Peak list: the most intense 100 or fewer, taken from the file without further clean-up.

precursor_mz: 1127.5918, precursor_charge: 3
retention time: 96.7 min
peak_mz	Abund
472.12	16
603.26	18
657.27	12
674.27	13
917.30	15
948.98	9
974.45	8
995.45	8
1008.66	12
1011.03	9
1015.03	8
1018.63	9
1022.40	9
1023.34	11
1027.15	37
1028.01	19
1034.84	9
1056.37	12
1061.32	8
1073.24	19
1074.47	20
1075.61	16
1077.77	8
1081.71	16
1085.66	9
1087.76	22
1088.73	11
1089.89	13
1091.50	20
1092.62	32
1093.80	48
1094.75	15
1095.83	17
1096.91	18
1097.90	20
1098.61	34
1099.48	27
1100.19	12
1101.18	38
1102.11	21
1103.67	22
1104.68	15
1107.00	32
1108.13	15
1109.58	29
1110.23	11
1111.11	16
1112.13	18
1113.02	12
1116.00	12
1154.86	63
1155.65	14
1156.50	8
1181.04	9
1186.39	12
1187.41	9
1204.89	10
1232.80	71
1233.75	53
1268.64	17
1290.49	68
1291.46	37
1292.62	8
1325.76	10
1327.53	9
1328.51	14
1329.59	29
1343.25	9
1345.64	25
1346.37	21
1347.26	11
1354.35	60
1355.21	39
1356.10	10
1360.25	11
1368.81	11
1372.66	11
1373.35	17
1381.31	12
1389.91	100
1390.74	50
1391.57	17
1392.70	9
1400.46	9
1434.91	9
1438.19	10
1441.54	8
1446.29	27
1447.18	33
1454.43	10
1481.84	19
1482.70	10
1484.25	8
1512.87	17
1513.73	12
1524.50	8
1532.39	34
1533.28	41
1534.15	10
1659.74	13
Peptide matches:
  [Carbamidomethyl]-FLTALAQDGVINEEALSVTELDRIYGGLTSK	very low, 30%
  none of these	medium, 70%
Annotated peaks: 603.26 b5; 674.27 b6; 917.30 b8; 974.45 b9; 1109.58 y10; 1154.86 y21++; 1232.80 y23++; 1290.49 y24++; 1354.35 y25++; 1389.91 y26++; 1446.29 y27++; 1481.84 y28++; 1532.39 y29++

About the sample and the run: Enzyme used for proteolysis: trypsin. Tandem mass spectra were obtained by CID. Expect fragment mass errors of up to 0.5 m/z.